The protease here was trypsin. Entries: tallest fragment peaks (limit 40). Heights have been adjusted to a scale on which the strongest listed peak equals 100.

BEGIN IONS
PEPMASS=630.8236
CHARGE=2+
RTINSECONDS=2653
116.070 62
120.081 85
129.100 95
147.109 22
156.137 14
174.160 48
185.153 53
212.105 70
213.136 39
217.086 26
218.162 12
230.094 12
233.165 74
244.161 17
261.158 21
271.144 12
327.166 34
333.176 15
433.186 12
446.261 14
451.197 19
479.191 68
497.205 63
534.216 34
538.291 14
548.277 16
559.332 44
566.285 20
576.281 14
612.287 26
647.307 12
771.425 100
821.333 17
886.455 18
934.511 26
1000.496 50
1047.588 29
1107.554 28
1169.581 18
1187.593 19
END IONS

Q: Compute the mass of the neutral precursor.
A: From (m/z − 1.00728) × 2 we get 1259.633 Da.

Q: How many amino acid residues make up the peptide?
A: 11 residues.

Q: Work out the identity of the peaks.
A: Imm-F 120.08; a2 233.17; b2 261.16; y3 333.18; y4 446.26; y7 771.43; y8 886.46; y9 1000.50

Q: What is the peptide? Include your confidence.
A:
* LFNDPDLLDAK [very high, 99%]

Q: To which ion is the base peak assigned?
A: m/z 771.425 is due to y7, that is, the last 7 residues (PDLLDAK), charge 1+.

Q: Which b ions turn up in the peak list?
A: b2.

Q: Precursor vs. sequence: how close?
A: m/z calculated: 630.8272. Resulting error: -5.6 ppm.